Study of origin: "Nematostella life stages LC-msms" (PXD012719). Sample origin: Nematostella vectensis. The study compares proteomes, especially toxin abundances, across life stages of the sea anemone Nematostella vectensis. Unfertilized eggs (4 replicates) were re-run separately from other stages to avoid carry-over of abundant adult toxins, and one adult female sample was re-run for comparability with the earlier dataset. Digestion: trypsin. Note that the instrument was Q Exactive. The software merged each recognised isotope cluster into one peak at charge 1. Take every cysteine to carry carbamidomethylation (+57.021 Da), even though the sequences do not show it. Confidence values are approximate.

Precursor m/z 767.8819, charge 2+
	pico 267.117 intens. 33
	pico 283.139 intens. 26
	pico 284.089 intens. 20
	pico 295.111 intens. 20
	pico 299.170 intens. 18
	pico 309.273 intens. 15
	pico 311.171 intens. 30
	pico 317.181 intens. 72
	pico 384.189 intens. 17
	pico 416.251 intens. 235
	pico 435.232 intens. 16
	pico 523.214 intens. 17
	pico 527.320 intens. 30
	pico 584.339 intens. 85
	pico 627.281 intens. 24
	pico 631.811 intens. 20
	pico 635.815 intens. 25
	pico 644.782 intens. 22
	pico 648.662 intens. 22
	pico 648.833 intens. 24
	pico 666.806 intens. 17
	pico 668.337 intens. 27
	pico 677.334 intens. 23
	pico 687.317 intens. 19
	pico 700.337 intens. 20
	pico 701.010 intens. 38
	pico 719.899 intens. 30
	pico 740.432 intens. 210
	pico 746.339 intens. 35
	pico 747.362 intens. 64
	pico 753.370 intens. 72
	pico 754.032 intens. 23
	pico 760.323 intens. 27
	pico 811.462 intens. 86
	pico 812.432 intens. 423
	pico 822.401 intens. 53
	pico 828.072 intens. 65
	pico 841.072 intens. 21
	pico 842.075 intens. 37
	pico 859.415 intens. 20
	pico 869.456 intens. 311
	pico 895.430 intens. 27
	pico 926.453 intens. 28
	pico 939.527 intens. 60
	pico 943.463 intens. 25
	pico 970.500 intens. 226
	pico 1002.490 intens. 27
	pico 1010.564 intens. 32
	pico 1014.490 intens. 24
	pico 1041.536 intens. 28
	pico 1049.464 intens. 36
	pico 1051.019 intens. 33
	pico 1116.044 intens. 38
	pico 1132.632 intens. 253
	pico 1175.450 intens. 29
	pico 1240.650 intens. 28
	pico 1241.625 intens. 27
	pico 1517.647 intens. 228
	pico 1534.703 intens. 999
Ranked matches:
1. YMTEAQAPQVPATK, 0.90
Chemical formula: C67H107N17O22S
Monoisotopic mass: 1533.7497 Da
Bonds covered: 6 of 13
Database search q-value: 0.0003
Source protein: Uncharacterized protein (NEMVEDRAFT_v1g245886, A7SKK5)
Position in protein: 97-110
Organism: Nematostella vectensis
Precursor neutral mass: 1533.749 Da
Peak labels:
267.117,a2
295.111,b2
416.251,y4
740.432,y7
811.462,y8
939.527,y9
1010.564,y10
1240.650,y12